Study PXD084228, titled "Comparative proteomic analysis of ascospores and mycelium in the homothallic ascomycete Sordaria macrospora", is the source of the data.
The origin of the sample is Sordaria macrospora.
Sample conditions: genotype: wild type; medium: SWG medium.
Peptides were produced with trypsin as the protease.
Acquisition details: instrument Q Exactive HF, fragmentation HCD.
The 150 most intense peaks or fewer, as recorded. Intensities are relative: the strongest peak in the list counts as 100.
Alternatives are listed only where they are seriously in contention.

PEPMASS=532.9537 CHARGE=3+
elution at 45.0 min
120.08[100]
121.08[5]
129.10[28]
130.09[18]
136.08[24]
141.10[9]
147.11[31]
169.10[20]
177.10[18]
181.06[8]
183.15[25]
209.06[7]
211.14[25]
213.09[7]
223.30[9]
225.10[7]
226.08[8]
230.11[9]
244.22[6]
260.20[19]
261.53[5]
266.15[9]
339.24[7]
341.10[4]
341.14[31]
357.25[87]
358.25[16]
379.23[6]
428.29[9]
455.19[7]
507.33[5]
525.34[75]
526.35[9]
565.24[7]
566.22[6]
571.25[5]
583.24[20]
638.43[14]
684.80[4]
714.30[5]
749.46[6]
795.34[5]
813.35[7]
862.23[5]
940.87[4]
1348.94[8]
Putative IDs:
1. QNPDQFTQIPAPLK, 99%
Precursor mass error: +5.3 ppm
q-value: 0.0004
Precursor neutral mass: 1595.839 Da
Residues whose order the peaks leave open: Q1-D4, F6-Q8
Assignments: y1 = 147.11, y2 = 260.20, y3 = 357.25, y4 = 428.29, y5 = 525.34, y6 = 638.43, b4 = 455.19, b5 = 583.24, y1-H2O = 129.10, y1-NH3 = 130.09, y3-H2O = 339.24, y7-NH3 = 749.46, b2-H2O = 225.10, b2-NH3 = 226.08, b5-H2O = 565.24, b5-NH3 = 566.22, b7-H2O = 813.35, internal PA-CO = 141.10, internal PA = 169.10, internal IP-CO = 183.15, internal IP = 211.14, internal PD = 213.09, internal TQ = 230.11, internal PAP = 266.15, internal PDQ = 341.14, internal IPAP = 379.23, F immonium = 120.08, F immonium isotope = 121.08, y3 isotope = 358.25